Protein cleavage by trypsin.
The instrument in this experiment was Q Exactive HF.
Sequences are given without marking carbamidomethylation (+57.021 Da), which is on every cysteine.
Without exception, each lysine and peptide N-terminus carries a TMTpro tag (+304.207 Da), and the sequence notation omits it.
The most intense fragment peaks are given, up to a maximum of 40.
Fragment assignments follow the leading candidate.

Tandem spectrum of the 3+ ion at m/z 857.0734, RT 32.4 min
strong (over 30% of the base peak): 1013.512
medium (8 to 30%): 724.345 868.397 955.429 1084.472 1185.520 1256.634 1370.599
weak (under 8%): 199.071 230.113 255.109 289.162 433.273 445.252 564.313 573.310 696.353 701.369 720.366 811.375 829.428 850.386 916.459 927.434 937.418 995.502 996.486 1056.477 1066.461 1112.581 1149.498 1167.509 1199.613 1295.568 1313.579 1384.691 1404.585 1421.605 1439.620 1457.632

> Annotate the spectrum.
{"y3 +GGR": 289.162, "y5 +GV": 445.252, "y6 +Q": 573.310, "y7 +Q": 701.369, "y8 +Q": 829.428, "y9 +S": 916.459, "y10 +P": 1013.512, "y11 +V": 1112.581, "y12 +S": 1199.613, "y13 +G": 1256.634, "y14 +Q": 1384.691, "b1 +Q": 433.273, "b2 +M": 564.313, "b3 +C": 724.345, "b4 +S": 811.375, "b5 +G": 868.397, "b6 +S": 955.429, "b7 +E": 1084.472, "b8 +T": 1185.520, "b9 +Q": 1313.579, "b10 +G": 1370.599, "b11 +S": 1457.632, "y10-H2O": 995.502, "y10-NH3": 996.486, "b5-H2O": 850.386, "b6-H2O": 937.418, "b7-H2O": 1066.461, "b8-H2O": 1167.509, "b9-H2O": 1295.568, "b11-H2O": 1439.620, "a3": 696.353, "a6": 927.434, "a7": 1056.477, "int TQ": 230.113}

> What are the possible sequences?
QMCSGSETQGSVPSQQQGVGGR
Assignment confidence: 99%

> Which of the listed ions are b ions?
b1, b2, b3, b4, b5, b6, b7, b8, b9, b10 and b11.